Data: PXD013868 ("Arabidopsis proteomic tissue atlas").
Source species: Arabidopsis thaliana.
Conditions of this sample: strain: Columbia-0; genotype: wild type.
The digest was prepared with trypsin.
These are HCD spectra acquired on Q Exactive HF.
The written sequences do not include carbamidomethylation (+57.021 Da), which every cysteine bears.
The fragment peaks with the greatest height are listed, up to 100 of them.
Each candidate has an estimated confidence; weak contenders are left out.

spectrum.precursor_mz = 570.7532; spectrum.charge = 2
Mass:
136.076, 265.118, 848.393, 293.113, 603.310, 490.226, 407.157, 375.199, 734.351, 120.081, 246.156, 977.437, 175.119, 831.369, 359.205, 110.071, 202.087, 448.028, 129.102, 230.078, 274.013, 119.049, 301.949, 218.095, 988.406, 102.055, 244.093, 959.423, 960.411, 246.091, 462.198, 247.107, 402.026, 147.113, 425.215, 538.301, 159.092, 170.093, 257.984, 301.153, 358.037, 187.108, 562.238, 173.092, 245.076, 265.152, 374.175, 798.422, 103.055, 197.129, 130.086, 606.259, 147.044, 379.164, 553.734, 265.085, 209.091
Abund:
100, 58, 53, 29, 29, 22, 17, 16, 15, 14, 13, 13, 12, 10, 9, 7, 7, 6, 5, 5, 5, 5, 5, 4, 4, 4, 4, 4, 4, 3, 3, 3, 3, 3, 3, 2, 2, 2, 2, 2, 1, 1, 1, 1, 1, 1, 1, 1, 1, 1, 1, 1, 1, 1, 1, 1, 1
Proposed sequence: YENMLDEAR
Posterior probability: 0.99
Modifications: none
Monoisotopic mass: 1139.4917 Da
Mass error: +0.1 ppm
Intensity explained: 78%
Cleavages seen: 8 of 8
Measured neutral mass: 1139.492 Da
Order not fixed by the main ion series: none
Fragment annotation: y1 (175.12), y2 (246.16), y3 (375.20), y4 (490.23), y5 (603.31), y6 (734.35), y7 (848.39), y8 (977.44), b2 (293.11), b3 (407.16), y7-NH3 (831.37), y8-H2O (959.42), y8-NH3 (960.41), a2 (265.12), a3 (379.16), precursor-NH3 2+ (562.24), internal-NM-CO (218.10), internal-EN (244.09), internal-DE (245.08), internal-NM (246.09), Imm-E (102.06), Imm-Y (136.08)